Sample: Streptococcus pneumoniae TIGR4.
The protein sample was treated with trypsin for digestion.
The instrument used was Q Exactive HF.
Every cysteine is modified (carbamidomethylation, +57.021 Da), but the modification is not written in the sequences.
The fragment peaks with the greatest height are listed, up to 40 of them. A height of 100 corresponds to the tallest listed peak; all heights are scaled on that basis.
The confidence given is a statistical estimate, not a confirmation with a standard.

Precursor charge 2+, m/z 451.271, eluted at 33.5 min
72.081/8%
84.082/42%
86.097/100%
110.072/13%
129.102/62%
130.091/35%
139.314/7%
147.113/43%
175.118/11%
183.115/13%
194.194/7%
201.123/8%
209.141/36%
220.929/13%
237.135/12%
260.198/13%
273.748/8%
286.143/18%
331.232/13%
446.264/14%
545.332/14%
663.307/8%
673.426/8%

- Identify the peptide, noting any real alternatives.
  LDKVDALK
Posterior probability: 0.99

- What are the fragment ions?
  147.113: y1
260.198: y2
331.232: y3
446.264: y4
545.332: y5
673.426: y6
129.102: y1-H2O
201.123: a2
286.143: int. VDA
72.081: imm(V)
84.082: imm(K-NH3)
86.097: imm(L/I)

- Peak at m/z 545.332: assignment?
  You are looking at y5 at m/z 545.332, which corresponds to the last 5 residues (VDALK), charge 1+.

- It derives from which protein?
  S-adenosylmethionine synthase (metK, Q97RN9), residues 385 to 392.